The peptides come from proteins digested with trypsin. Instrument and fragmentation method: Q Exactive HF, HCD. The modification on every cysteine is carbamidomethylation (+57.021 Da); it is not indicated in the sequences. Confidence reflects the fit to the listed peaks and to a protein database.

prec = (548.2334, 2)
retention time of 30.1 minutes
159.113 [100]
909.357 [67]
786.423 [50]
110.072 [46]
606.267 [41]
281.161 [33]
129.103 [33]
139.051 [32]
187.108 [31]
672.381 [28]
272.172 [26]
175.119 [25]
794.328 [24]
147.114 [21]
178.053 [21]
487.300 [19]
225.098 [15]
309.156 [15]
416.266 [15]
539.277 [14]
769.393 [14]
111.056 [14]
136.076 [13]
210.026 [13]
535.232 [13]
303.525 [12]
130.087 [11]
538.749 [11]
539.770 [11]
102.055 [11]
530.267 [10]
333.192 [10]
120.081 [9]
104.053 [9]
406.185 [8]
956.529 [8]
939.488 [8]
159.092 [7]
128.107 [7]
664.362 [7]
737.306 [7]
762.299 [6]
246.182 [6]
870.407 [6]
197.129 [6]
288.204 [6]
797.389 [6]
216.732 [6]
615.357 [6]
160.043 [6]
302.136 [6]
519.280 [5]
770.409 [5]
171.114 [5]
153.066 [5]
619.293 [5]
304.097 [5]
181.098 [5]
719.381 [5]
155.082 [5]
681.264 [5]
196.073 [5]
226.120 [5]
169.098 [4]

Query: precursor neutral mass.
Computed: 1094.452 Da. Method: (m/z − 1.00728) × 2.

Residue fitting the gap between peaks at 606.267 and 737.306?
Between the peaks lies a gap of 131.039, matching methionine (M), for which the residue mass is 131.040.

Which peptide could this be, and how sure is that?
SVDGMAEACR (secure)

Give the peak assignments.
159.113 -> a2, 909.357 -> y8, 606.267 -> y5, 187.108 -> b2, 175.119 -> y1, 794.328 -> y7, 535.232 -> y4, 102.055 -> imm. E, 104.053 -> imm. M, 406.185 -> y3, 737.306 -> y6, 302.136 -> b3, 304.097 -> internal DGM, 169.098 -> b2-H2O

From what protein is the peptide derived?
Phosphoribosylformylglycinamidine synthase subunit PurL (purL, A0ABT6TN92, Cohnella hashimotonis), residues 523 to 532.

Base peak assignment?
The annotation at m/z 159.113 is a2, which stands for the first 2 residues (SV), charge 1+, minus CO.

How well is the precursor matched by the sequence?
The mass error is +3.4 ppm, as the calculated m/z is 548.2315.

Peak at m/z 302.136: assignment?
It is b3 at m/z 302.136: the first 3 residues (SVD), charge 1+.